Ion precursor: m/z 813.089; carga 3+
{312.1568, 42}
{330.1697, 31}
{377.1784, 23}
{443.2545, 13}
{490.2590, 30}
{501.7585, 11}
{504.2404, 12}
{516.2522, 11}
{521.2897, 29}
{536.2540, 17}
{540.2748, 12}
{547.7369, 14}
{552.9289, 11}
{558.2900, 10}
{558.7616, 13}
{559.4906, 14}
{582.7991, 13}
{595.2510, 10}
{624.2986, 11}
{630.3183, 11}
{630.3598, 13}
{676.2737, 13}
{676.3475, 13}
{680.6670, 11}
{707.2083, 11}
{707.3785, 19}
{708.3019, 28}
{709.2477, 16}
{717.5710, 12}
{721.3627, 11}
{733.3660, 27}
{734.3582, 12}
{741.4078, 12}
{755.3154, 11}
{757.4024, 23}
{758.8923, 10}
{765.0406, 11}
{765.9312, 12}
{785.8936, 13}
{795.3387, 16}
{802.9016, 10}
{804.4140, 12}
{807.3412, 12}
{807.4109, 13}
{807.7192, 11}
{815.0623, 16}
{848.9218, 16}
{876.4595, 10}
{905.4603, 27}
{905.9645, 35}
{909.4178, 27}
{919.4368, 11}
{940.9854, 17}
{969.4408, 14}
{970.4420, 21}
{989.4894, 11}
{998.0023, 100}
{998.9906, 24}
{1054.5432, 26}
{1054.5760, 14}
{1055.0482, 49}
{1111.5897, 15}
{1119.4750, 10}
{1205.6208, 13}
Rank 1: DTILNAIEQHPVVVISGDTGC(+71.04)GK, 0.90
Calculated mass: 2436.2319 Da | Intensity explained: 45% | Bonds covered: 10 of 22 | Neutral mass: 2436.245 Da
Marked peaks:
{312.1568, 42} [b3-H2O]
{330.1697, 31} [b3]
{377.1784, 23} [unassigned]
{443.2545, 13} [b4]
{490.2590, 30} [unassigned]
{501.7585, 11} [unassigned]
{504.2404, 12} [y10(2+)]
{516.2522, 11} [unassigned]
{521.2897, 29} [unassigned]
{536.2540, 17} [y5]
{540.2748, 12} [b5-NH3]
{547.7369, 14} [unassigned]
{552.9289, 11} [unassigned]
{558.2900, 10} [unassigned]
{558.7616, 13} [unassigned]
{559.4906, 14} [unassigned]
{582.7991, 13} [unassigned]
{595.2510, 10} [unassigned]
{624.2986, 11} [unassigned]
{630.3183, 11} [unassigned]
{630.3598, 13} [unassigned]
{676.2737, 13} [unassigned]
{676.3475, 13} [unassigned]
{680.6670, 11} [unassigned]
{707.2083, 11} [unassigned]
{707.3785, 19} [b13-NH3(2+)]
{708.3019, 28} [y7]
{709.2477, 16} [unassigned]
{717.5710, 12} [unassigned]
{721.3627, 11} [unassigned]
{733.3660, 27} [unassigned]
{734.3582, 12} [unassigned]
{741.4078, 12} [b7]
{755.3154, 11} [unassigned]
{757.4024, 23} [unassigned]
{758.8923, 10} [unassigned]
{765.0406, 11} [unassigned]
{765.9312, 12} [unassigned]
{785.8936, 13} [unassigned]
{795.3387, 16} [y8]
{802.9016, 10} [unassigned]
{804.4140, 12} [unassigned]
{807.3412, 12} [unassigned]
{807.4109, 13} [p-NH3(3+)]
{807.7192, 11} [unassigned]
{815.0623, 16} [unassigned]
{848.9218, 16} [y16(2+)]
{876.4595, 10} [unassigned]
{905.4603, 27} [y17(2+)]
{905.9645, 35} [y17(2+) iso1]
{909.4178, 27} [unassigned]
{919.4368, 11} [unassigned]
{940.9854, 17} [y18(2+)]
{969.4408, 14} [unassigned]
{970.4420, 21} [unassigned]
{989.4894, 11} [y10-H2O]
{998.0023, 100} [y19(2+)]
{998.9906, 24} [unassigned]
{1054.5432, 26} [y20(2+)]
{1054.5760, 14} [unassigned]
{1055.0482, 49} [y20(2+) iso1]
{1111.5897, 15} [unassigned]
{1119.4750, 10} [unassigned]
{1205.6208, 13} [y12]

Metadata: The sample analysed here came from Homo sapiens. Sample conditions: material: cerebral cortex; clinical group: chronic traumatic encephalopathy; extract: sarkosyl-insoluble fraction. For digestion, trypsin was used. Analysis was carried out on timsTOF Pro.